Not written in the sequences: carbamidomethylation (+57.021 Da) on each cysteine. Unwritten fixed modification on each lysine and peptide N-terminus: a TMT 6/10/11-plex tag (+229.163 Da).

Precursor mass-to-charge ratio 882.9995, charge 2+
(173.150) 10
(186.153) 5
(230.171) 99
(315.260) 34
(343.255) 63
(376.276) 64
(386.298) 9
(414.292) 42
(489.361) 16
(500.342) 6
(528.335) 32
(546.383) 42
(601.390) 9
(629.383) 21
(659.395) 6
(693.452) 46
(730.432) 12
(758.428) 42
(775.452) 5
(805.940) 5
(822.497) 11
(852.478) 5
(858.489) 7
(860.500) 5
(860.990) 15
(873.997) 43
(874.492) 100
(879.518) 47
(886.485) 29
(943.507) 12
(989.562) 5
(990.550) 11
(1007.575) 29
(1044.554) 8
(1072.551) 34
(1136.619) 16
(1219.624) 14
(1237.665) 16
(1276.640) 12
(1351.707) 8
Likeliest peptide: LANTEQGEFGLK
Estimated probability: 0.99
Could also be: n/a
Modifications: only the fixed ones; Formula: C73[13C]8H131N17[15N]2O24; Precursor mass error: +1.2 ppm; Bond coverage: 11 of 11; From protein: Pherophorin domain-containing protein (CHLRE_02g077550v5, A8IA98); Species: Chlamydomonas reinhardtii; Order not shown by the fragments: none
Fragment ions: tag ion = 230.171 | a1 = 315.260 | b1 = 343.255 | y1 = 376.276 | a2 = 386.298 | b2 = 414.292 | y2 = 489.361 | a3 = 500.342 | b3 = 528.335 | y3 = 546.383 | a4 = 601.390 | b4 = 629.383 | y4 = 693.452 | a5 = 730.432 | b5 = 758.428 | y5 = 822.497 | a6 = 858.489 | parent-H2O++ = 873.997 | parent-NH3++ = 874.492 | y6 = 879.518 | b6 = 886.485 | b7 = 943.507 | y7-H2O = 989.562 | y7-NH3 = 990.550 | y7 = 1007.575 | a8 = 1044.554 | b8 = 1072.551 | y8 = 1136.619 | b9 = 1219.624 | y9 = 1237.665 | b10 = 1276.640 | y10 = 1351.707

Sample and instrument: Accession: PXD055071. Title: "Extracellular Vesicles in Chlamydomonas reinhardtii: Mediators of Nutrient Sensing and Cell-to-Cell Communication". Sample organism: Chlamydomonas reinhardtii. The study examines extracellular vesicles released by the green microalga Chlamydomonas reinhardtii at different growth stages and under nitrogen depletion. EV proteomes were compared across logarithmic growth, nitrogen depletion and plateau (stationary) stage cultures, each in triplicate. Recorded for this sample: material: extracellular vesicles from culture medium. Digestion: trypsin. Fragmentation: HCD; instrument: Orbitrap Fusion.